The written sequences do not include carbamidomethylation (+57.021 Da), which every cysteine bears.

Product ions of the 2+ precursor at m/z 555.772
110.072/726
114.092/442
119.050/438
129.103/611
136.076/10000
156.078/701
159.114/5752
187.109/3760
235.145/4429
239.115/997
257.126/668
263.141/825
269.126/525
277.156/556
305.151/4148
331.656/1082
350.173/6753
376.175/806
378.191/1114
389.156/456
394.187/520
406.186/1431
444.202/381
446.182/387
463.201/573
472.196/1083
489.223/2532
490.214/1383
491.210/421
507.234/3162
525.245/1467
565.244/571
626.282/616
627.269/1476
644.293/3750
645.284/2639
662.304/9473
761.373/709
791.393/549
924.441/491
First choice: SVYVPGNHTH
Posterior probability: 99%
Modified residues: none; Elemental formula: C49H71N15O15; Theoretical neutral mass: 1109.5254 Da; Share of listed intensity explained: 74%; Cleavages seen: 6 of 9; Protein: Sec1 family domain-containing protein 2 (SCFD2, Q8WU76); Taxon: Homo sapiens; Order not shown by the fragments: S1-V2, P5-N7
Ion assignments: 136.076 imm Y, 662.304 y6+, 350.173 b3+, 159.114 a2+, 235.145 internal VY-CO, 187.109 b2+, 644.293 y6-H2O+, 507.234 internal PGNHT, 406.186 internal PGNH, 490.214 y4-H2O+, 331.656 y6++, 239.115 y2-H2O+, 263.141 internal VY, 376.175 y3-H2O+, 110.072 imm H, 761.373 y7+, 156.078 y1+, 257.126 y2+, 269.126 internal PGN, 394.187 y3+, 924.441 y8+

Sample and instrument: The origin of the sample is Homo sapiens. For these spectra the fragmentation method was HCD.